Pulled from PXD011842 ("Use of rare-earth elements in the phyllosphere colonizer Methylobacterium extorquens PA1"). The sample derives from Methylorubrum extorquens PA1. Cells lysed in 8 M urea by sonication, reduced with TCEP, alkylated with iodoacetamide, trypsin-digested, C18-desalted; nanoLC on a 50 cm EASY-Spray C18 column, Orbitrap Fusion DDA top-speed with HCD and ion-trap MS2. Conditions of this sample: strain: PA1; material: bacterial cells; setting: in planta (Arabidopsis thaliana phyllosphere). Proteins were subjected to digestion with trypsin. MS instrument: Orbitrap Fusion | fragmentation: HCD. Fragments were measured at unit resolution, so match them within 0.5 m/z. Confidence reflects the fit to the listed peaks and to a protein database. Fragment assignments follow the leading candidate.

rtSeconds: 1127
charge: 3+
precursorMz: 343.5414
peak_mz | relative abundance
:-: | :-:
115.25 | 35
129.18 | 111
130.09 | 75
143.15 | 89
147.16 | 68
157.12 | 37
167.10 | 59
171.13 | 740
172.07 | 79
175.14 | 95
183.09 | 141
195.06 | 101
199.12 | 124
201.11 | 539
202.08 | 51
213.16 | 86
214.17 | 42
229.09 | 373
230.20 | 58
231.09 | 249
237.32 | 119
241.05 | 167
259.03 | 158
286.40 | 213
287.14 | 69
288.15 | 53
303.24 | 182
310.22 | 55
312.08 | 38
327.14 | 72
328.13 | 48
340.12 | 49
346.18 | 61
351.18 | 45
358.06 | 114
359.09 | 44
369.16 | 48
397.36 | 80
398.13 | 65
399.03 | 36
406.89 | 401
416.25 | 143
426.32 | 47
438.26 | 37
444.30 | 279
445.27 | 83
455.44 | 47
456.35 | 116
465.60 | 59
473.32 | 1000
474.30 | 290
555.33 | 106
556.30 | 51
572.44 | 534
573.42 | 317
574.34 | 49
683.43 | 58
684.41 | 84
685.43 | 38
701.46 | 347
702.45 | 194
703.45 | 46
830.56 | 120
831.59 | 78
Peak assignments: y4 473.32; a2 171.13; y5 572.44; y7-H2O²⁺ 406.89; b4²⁺ 229.09; y6 701.46; y4 13C 474.30; y6 13C 702.45; y2 303.24; b2 199.12; y7 830.56; y4²⁺ 237.32; y4-NH3 or y8-H2O²⁺ 456.35; y1-H2O 129.18; y6-NH3 684.41; y7 13C 831.59; y1 147.16; y6-H2O 683.43; b3-H2O 310.22; y6²⁺ 351.18; y6-NH3 13C 685.43
Suggested sequence: VVEEVGIRK [0.99]
PTMs: none
Calculated mass: 1027.6026 Da
Precursor mass error: -0.2 ppm
Explained intensity: 54%
Cleavages seen: 6 of 8
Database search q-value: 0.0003
Order not fixed by the main ion series: G6-I7